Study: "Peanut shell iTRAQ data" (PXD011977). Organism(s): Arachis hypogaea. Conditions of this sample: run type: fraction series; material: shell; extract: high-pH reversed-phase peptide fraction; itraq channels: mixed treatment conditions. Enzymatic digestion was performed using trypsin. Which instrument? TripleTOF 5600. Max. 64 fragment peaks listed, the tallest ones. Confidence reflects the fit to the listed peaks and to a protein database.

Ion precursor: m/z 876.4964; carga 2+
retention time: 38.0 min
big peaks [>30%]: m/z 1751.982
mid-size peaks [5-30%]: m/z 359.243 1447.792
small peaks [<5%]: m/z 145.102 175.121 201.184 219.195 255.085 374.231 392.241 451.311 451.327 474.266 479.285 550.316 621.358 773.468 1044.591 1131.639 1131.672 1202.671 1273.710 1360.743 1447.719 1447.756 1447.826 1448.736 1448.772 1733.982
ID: [+304.2054]-SSAASTAVSIVDAIR
Assignment confidence: confident
Modified residues: an iTRAQ 8-plex tag on the N-terminus | Monoisotopic mass: 1750.9732 Da | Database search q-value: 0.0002 | Measured neutral mass: 1750.978 Da
Ion assignments:
175.121,y1+
359.243,y3+
474.266,y4+
1044.591,y10+
1131.639,y11+
1202.671,y12+
1273.710,y13+
1360.743,y14+
392.241,b1+
479.285,b2+
550.316,b3+
621.358,b4+
1751.982,parent+